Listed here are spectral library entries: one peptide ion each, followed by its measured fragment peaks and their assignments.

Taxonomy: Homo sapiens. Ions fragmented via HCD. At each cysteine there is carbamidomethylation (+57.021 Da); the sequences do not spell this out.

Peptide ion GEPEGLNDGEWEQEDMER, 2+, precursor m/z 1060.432
175.1195 34 y1
187.0722 20 b2
199.1085 57 internal-EP-CO
227.1034 75 internal-EP
284.1251 83 b3
301.1520 15
304.1631 14 y2
369.2153 41
397.2099 26 internal-PEGL
435.2043 80 y3
470.1925 7 b5
494.2315 13
511.2487 16
550.2299 56 y4
555.2797 7 a6
565.2633 15 b6-H2O
583.2711 18 b6
626.2812 52 internal-PEGLND
679.2722 44 y5
777.3032 7
789.3254 8 y6-H2O
790.3103 18 y6-NH3
795.3188 13 b8-NH3
807.3348 71 y6
812.3395 8 b8
918.3641 23 y7-H2O
936.3788 74 y7
937.3693 25
949.8893 8
958.3907 6 y16-H2O(2+)
958.8882 18 y16-NH3(2+)
967.4019 85 y16(2+)
1122.4587 100 y8
1251.4943 15 y9
1308.5214 97 y10
1423.5481 35 y11
1521.5693 7
1537.5862 53 y12
1707.7002 23 y14
1708.6792 17
Confidence: very strong